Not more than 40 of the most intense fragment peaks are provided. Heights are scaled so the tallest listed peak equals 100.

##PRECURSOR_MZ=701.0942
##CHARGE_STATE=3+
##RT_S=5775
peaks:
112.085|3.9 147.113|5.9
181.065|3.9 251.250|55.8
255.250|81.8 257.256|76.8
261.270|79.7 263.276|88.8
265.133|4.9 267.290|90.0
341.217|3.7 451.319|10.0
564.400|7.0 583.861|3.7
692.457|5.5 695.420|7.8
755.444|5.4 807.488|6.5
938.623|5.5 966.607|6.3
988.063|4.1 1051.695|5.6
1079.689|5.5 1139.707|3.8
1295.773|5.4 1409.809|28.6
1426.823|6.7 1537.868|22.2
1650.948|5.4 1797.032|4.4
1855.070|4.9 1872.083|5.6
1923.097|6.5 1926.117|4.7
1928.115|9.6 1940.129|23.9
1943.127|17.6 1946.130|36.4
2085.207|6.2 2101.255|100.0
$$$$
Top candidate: (tmtpro)-PRPPTLLSQDQIK(tmtpro)
Reliability: probable
Lower-ranked matches: none found
Mods: a TMTpro tag on the N-terminus and a TMTpro tag on K13
Theoretical neutral mass: 2100.2552 Da
Precursor mass error: +2.6 ppm
Explained intensity: 25%
Cleavages seen: 7 of 12
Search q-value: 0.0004
Source protein: Eukaryotic translation initiation factor 3 subunit B (Eif3b, A0A3L7HQ14)
Neutral mass: 2100.261 Da
Explained peaks:
- y1, 451.319
- y2, 564.400
- b8++, 583.861
- y3, 692.457
- precursor-NH3+++, 695.420
- y4, 807.488
- b6, 966.607
- a7, 1051.695
- b7, 1079.689
- b10, 1409.809
- b11, 1537.868
- b12, 1650.948
- precursor, 2101.255

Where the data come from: Material from Cricetulus griseus was analysed. Conditions of this sample: run type: fraction series; strain: CHO-K1 GS; material: cells; extract: tryptic peptides, high pH reversed-phase fraction; fraction: fraction 4. The enzyme used for digestion was trypsin. Acquired on timsTOF Pro.